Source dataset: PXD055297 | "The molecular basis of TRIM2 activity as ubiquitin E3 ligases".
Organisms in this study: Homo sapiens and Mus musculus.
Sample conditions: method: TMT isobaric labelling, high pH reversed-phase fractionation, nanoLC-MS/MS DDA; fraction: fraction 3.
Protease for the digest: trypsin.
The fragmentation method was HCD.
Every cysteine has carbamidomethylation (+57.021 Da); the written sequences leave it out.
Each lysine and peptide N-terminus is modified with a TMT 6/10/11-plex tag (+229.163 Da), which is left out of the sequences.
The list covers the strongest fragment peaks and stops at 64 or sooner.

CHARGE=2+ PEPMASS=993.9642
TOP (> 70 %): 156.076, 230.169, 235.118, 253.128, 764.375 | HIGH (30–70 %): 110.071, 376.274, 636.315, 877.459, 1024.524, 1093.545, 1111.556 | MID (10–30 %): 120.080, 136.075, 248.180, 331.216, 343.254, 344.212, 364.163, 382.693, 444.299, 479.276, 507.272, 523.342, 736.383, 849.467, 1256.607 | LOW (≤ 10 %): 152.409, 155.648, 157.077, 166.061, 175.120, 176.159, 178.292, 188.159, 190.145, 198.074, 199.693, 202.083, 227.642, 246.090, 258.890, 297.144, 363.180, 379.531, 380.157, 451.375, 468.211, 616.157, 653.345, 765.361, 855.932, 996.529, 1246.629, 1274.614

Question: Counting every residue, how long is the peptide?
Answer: It contains 14 residues.

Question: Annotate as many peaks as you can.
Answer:
156.076,y1
253.128,y2
344.212,b1
507.272,b2
636.315,b3
764.375,b4
877.459,b5
1024.524,b6
1111.556,b7
1274.614,b8
235.118,y2-H2O
364.163,y3-NH3
1093.545,b7-H2O
1256.607,b8-H2O
479.276,a2
736.383,a4
849.467,a5
996.529,a6
1246.629,a8
202.083,internal-NS
246.090,internal-MN
110.071,immonium H
120.080,immonium F
136.075,immonium Y
230.169,whole tag

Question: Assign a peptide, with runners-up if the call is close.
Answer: NYEQLFSYMNSQPH
Assignment confidence: 99%

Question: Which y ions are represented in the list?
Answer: y1 and y2.

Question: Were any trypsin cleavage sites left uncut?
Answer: There are none.

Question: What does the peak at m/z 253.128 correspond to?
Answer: m/z 253.128 is labelled y2, which refers to the last 2 residues (PH), charge 1+.